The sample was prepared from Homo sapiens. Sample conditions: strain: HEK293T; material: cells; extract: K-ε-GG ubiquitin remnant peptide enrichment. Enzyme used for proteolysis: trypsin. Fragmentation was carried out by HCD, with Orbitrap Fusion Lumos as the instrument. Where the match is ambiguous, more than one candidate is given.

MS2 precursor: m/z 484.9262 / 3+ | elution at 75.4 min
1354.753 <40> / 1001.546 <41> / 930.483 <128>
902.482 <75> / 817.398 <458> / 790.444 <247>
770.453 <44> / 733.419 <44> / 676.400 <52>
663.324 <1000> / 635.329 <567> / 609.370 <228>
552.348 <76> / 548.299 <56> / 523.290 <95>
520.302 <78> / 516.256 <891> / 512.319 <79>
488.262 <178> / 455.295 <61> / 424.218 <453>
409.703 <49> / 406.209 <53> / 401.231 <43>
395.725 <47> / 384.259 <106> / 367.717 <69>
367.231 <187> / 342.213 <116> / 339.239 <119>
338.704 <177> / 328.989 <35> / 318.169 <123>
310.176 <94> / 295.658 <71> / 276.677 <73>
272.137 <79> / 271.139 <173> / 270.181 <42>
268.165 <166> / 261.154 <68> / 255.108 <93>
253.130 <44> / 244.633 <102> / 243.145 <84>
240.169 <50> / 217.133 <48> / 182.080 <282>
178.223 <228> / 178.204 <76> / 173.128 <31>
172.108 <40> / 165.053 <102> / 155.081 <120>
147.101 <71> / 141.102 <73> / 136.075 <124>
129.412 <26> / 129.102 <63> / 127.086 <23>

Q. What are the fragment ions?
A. 127.086: int(PG-CO) | 136.075: immonium Y | 155.081: int(PG) | 182.080: y1 | 255.108: b2-NH3 | 268.165: int(PGL) | 270.181: int(GLV) | 272.137: b2 | 310.176: y4-NH3²⁺ | 342.213: int(VK(gg)) | 367.231: int(PGLV) | 395.725: y6²⁺ | 401.231: int(RPF) | 406.209: y2-H2O | 424.218: y2 | 455.295: int(LVK(gg)) | 488.262: a4 | 512.319: int(GLVK(gg)) | 516.256: b4 | 523.290: y3 | 548.299: int(RPFF) | 609.370: int(PGLVK(gg)) | 635.329: a5 | 663.324: b5 | 790.444: y6 | 817.398: b7 | 902.482: a8 | 930.483: b8

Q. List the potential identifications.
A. DRPFFPGLVK(gg)Y
Confidence in the match: 99%
Also possible: -

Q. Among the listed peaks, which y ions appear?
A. y1, y2, y3 and y6.